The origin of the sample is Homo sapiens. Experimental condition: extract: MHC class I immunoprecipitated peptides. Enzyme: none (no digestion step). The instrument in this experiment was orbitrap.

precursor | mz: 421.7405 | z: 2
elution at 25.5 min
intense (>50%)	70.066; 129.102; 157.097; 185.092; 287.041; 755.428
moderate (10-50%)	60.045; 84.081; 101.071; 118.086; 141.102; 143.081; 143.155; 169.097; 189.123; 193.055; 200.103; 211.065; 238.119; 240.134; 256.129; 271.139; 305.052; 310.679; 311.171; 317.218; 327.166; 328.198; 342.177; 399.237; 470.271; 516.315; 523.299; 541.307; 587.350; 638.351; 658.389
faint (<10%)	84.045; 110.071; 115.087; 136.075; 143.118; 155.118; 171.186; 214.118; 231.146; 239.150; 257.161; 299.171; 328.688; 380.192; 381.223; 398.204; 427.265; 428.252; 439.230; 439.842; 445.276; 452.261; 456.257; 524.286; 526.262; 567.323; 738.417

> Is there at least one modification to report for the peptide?
None to report.

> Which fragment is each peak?
157.097 a2 | 70.066 immonium P | 185.092 b2 | 256.129 b3 | 240.134 internal PAA | 658.389 y7 | 587.350 y6 | 317.218 y3 | 399.237 internal AAQK | 169.097 internal PA | 516.315 y5 | 84.081 immonium K-NH3 | 200.103 internal AQ | 189.123 y2 | 118.086 y1 | 328.198 internal AQK | 238.119 b3-H2O | 141.102 internal PA-CO | 327.166 b4 | 311.171 internal PAAA | 101.071 immonium Q | 143.081 internal AA | 342.177 internal AAAQ | 60.045 a1 | 271.139 internal AAQ | 257.161 internal QK | 115.087 internal AA-CO | 445.276 y4 | 398.204 b5 | 427.265 y4-H2O | 428.252 y4-NH3 | 214.118 internal AAA | 299.171 a4 | 567.323 internal PAAAQK | 439.230 internal PAAAQ | 526.262 b6 | 738.417 y8-NH3 | 84.045 immonium Q-NH3 | 380.192 b5-H2O

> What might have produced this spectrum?
SPAAAQKAV
Confidence: 99%